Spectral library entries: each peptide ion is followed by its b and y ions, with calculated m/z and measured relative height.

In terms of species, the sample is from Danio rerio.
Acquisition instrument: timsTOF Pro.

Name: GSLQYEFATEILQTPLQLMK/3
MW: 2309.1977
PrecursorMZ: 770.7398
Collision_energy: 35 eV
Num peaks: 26
258.145 24 b3
260.152 43 y4(2+)
278.153 15 y2
365.220 16 y6(2+)
386.203 20 b4
391.237 33 y3
415.744 21 y7(2+)
479.773 19 y8(2+)
519.296 46 y4
536.315 19 y9(2+)
549.267 13 b5
592.857 18 y10(2+)
632.380 11 y5
678.309 18 b6
707.902 11 y12(2+)
729.433 100 y6
825.378 25 b7
830.480 90 y7
896.415 21 b8
958.539 47 y8
963.008 12 y16(2+)
997.463 9 b9
1071.623 26 y9
1126.505 17 b10
1184.707 31 y10
1239.589 13 b11

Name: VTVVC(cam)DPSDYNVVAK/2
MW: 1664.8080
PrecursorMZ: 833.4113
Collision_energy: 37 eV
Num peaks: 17
218.150 42 y2
300.192 100 b3
317.218 27 y3
399.260 78 b4
416.287 57 y4
530.330 9 y5
559.291 41 b5
674.318 50 b6
693.393 9 y6
808.420 18 y7
895.452 46 y8
992.505 11 y9
1107.532 50 y10
1250.536 19 b11
1267.562 83 y11
1366.631 16 y12
1465.699 27 y13

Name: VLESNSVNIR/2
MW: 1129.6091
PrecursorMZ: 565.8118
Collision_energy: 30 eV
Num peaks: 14
213.160 27 b2
288.203 20 y2
342.202 25 b3
402.246 38 y3
429.234 17 b4
501.314 34 y4
543.277 10 b5
588.346 85 y5
630.309 4 b6
702.389 56 y6
729.378 6 b7
789.421 85 y7
918.464 100 y8
1031.548 15 y9

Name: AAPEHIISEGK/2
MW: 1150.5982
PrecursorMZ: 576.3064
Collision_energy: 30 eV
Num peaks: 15
204.134 10 y2
333.177 26 y3
369.177 28 b4
420.209 44 y4
506.236 4 b5
533.293 39 y5
619.320 23 b6
646.377 100 y6
732.404 21 b7
783.436 27 y7
819.436 5 b8
912.479 17 y8
948.479 10 b9
1005.500 4 b10
1009.531 35 y9

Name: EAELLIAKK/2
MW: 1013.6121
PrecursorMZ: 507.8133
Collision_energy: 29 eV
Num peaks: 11
275.208 34 y2
330.130 19 b3
346.245 36 y3
443.214 10 b4
459.329 59 y4
556.298 26 b5
572.413 100 y5
685.497 18 y6
814.540 25 y7
868.514 16 b8
885.577 5 y8